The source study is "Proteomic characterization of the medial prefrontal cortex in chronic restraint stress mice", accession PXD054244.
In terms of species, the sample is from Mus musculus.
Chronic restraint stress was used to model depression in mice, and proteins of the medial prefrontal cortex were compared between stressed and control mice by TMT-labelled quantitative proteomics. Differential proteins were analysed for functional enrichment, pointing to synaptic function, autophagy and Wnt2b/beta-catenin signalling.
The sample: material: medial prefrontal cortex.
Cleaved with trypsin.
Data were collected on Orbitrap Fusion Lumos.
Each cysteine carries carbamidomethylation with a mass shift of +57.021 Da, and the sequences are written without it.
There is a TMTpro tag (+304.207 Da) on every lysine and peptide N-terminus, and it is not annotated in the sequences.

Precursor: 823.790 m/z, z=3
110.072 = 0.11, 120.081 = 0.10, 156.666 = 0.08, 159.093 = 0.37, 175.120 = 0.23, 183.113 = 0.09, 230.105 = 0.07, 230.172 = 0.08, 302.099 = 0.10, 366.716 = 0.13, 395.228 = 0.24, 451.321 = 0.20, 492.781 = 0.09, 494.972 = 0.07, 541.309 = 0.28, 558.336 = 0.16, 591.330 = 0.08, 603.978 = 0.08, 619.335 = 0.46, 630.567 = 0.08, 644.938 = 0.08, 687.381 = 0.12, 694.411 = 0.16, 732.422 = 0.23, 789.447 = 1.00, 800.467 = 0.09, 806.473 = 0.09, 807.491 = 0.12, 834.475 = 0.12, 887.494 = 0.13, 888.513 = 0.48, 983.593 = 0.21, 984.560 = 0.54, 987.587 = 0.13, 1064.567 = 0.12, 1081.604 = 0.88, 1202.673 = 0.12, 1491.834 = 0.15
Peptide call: GEQLGVVTNWPPSLEAALQR (99%)
Calculated mass: 2468.3348 Da; Intensity explained: 72%; Bond coverage: 13 of 19; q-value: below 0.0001; From protein: Disco interacting protein 2 homolog C (Dip2c, E9PWR4); Position in protein: 307-326; Species: Mus musculus; Precursor neutral mass: 2468.348 Da
Ion assignments: W immonium = 159.093, y1 = 175.120, internal-PPSL = 395.228, y9++ = 492.781, y10++ = 541.309, y5 = 558.336, b3 = 619.335, y6 = 687.381, b4 = 732.422, b5 = 789.447, y7 = 800.467, y8 = 887.494, b6 = 888.513, y9 = 984.560, b7 = 987.587, y10-NH3 = 1064.567, y10 = 1081.604, b9 = 1202.673